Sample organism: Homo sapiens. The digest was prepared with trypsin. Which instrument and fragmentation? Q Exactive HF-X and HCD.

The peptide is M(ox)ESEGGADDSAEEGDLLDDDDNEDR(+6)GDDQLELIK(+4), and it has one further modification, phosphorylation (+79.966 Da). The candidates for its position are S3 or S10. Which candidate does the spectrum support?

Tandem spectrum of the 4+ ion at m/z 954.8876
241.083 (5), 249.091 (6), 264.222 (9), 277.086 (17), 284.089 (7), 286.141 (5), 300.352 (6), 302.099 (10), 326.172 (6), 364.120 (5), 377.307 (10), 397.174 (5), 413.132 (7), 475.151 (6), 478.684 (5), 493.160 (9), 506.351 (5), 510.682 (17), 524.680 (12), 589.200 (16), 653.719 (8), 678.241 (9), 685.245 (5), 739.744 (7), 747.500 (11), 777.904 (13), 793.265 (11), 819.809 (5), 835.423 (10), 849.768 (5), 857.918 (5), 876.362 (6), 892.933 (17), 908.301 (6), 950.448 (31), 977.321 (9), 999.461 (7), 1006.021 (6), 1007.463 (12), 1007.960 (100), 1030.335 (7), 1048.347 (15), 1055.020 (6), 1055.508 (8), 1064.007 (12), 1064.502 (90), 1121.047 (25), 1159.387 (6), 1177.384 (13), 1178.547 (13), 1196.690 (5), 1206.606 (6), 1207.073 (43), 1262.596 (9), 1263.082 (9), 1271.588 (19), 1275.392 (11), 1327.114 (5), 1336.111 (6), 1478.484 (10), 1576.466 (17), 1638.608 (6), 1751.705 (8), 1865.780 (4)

The modification resides on S10; written in full, M(ox)ESEGGADDS(ph)AEEGDLLDDDDNEDR(+6)GDDQLELIK(+4). It is S10, and not S3, that fits b(4) at 493.160, b(7) at 678.241 and b(8) at 793.265.

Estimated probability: 0.99
Ion assignments:
  264.222 y(2)
  377.307 y(3)
  506.351 y(4)
  747.500 y(6)
  1196.690 y(10)
  777.904 y(13)²⁺
  835.423 y(14)²⁺
  892.933 y(15)²⁺
  950.448 y(16)²⁺
  1007.960 y(17)²⁺
  1064.502 y(18)²⁺
  1121.047 y(19)²⁺
  1178.547 y(20)²⁺
  1207.073 y(21)²⁺
  1271.588 y(22)²⁺
  1336.111 y(23)²⁺
  277.086 b(2)
  364.120 b(3)
  493.160 b(4)
  678.241 b(7)
  793.265 b(8)
  908.301 b(9)
  1576.466 b(15)
  1055.508 y(18)-H2O²⁺
  1262.596 y(22)-H2O²⁺
  1263.082 y(22)-NH3²⁺
  1327.114 y(23)-H2O²⁺
  475.151 b(4)-H2O
  589.200 b(6)-H2O
  977.321 b(10)-H3PO4
  1048.347 b(11)-H3PO4
  1478.484 b(15)-H3PO4
  249.091 a(2)
  286.141 GDL internal
  302.099 ADD internal